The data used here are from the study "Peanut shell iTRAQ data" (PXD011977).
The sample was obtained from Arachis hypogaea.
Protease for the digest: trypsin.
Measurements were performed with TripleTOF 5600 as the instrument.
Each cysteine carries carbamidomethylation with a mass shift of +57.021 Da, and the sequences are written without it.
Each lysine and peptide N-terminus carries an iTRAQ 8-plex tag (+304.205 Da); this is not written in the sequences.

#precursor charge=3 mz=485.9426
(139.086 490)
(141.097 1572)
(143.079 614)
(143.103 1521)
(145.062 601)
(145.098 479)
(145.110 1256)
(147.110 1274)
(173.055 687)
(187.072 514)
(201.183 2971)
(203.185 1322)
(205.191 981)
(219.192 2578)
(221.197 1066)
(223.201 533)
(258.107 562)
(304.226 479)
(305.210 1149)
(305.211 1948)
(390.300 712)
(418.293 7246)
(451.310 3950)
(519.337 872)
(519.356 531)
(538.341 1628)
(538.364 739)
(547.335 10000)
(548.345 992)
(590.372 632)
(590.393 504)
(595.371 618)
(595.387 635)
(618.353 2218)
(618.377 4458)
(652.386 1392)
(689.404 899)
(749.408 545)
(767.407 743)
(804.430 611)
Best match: LEAADGGSK, firm
Modifications: only the fixed ones; Molecular formula: C48[13C]14H106N16[15N]2O21; Theoretical neutral mass: 1454.8190 Da; Mass error: -9.0 ppm; Precursor neutral mass: 1454.806 Da; Residues the ladder does not order: none
Annotation:
m/z 451.310: y1
m/z 538.341: y2
m/z 595.371: y3
m/z 652.386: y4
m/z 767.407: y5
m/z 418.293: b1
m/z 547.335: b2
m/z 618.377: b3
m/z 689.404: b4
m/z 804.430: b5
m/z 749.408: y5-H2O
m/z 390.300: a1
m/z 519.337: a2
m/z 590.372: a3
m/z 143.079: internal-AA
m/z 173.055: internal-DG
m/z 258.107: internal-AAD
m/z 305.210: tag ion